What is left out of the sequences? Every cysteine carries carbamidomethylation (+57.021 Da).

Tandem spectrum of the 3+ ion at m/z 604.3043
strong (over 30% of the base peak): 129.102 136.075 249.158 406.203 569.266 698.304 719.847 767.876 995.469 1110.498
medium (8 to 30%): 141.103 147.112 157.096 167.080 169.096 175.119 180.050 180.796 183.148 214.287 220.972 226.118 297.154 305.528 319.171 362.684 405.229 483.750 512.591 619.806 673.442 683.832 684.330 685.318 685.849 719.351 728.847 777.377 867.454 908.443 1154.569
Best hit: LYPAGAKDSPIEYSGSR (confidence 99%)
Formula: C80H123N21O27; Monoisotopic mass: 1809.8897 Da; Precursor error: +0.7 ppm; Share of listed intensity explained: 70%; Protein match: Protein disulfide-isomerase (ASPBRDRAFT_191653, A0A1L9UUR7); Location: 440-456; Order not fixed by the main ion series: L1-Y2, G5-A6, P10-I11, G15-S16
Peak identities: [(175.119, "y_1 +R"), (319.171, "y_3 +GS"), (406.203, "y_4 +S"), (569.266, "y_5 +Y"), (698.304, "y_6 +E"), (908.443, "y_8 +PI"), (995.469, "y_9 +S"), (1110.498, "y_10 +D"), (619.806, "y_11^2 +K"), (683.832, "y_13^2 +GA"), (719.351, "y_14^2 +A"), (767.876, "y_15^2 +P"), (249.158, "a_2"), (141.103, "int(PA-CO)"), (169.096, "int(PA)"), (226.118, "int(PAG)"), (297.154, "int(PAGA)"), (136.075, "Y immonium"), (684.330, "y_13^2 13C"), (719.847, "y_14^2 13C")]

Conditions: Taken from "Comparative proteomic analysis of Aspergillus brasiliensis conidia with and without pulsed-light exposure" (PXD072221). This one is from Aspergillus brasiliensis CBS 101740. Sample details: strain: CBS 101740; material: conidia; treatment: pulsed light; dose: 1.24 J/cm2. Proteolysis was carried out with trypsin. The experiment used Q Exactive HF as its mass spectrometer.